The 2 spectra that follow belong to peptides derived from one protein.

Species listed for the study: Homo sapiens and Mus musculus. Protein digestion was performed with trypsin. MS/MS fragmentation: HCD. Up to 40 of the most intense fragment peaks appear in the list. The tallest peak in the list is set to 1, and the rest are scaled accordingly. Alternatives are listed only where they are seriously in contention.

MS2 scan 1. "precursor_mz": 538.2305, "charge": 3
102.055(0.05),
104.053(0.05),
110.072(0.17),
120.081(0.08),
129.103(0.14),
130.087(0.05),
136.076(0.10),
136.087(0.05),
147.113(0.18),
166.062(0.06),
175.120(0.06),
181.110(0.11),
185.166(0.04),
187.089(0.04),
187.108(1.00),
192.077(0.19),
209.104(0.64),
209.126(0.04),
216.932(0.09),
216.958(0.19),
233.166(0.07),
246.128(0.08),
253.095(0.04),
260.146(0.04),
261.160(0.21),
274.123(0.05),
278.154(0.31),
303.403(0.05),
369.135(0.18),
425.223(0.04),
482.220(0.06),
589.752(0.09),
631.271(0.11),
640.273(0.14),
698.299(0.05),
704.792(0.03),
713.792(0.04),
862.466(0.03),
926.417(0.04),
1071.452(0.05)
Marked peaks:
187.11  y2
209.10  b2
369.14  b3
482.22  b4
698.30  b6
926.42  b8
589.75  b10²⁺
640.27  b11²⁺
713.79  b12²⁺
631.27  b11-H2O²⁺
704.79  b12-H2O²⁺
181.11  a2
246.13  internal C(cam)L-CO
253.10  internal HD
274.12  internal C(cam)L
102.06  imm E
104.05  imm M
110.07  imm H
Rank 1: AHC(cam)LSEVEHDTM(ox)PA (confidence 99%)

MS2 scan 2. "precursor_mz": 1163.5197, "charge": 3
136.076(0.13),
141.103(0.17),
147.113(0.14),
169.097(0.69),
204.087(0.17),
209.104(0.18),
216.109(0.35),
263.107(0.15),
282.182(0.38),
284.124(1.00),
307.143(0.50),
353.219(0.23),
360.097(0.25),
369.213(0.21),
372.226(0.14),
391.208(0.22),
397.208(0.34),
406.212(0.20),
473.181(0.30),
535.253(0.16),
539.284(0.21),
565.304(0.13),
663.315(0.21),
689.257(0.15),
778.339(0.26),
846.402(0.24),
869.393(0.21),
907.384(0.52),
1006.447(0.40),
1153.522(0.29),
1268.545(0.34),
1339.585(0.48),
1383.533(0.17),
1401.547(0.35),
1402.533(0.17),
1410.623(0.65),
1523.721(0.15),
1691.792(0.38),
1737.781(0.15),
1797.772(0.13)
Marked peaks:
147.11  y1
307.14  y2
406.21  y3
535.25  y4
663.32  y5
778.34  y6
907.38  y7
1006.45  y8
1153.52  y9
1268.55  y10
1339.59  y11
1410.62  y12
1523.72  y13
1691.79  y15
846.40  y15²⁺
209.10  b2
360.10  b3
473.18  b4
689.26  b6
1401.55  b12
1383.53  b12-H2O
141.10  internal PA-CO
169.10  internal PA
282.18  internal LPA
284.12  internal PAD
353.22  internal PAIA
397.21  internal PADL
539.28  internal PAIAAD
Rank 1: AHC(triox)LSEVEHDTMPADLPAIAADFVEDQEVC(cam)K (confidence 90%)

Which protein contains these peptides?
Albumin (Alb, P07724, Mus musculus).

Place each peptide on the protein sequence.
AHCLSEVEHDTMPA (311-324), AHCLSEVEHDTMPADLPAIAADFVEDQEVCK (311-341).

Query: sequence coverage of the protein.
31/608 residues (5%).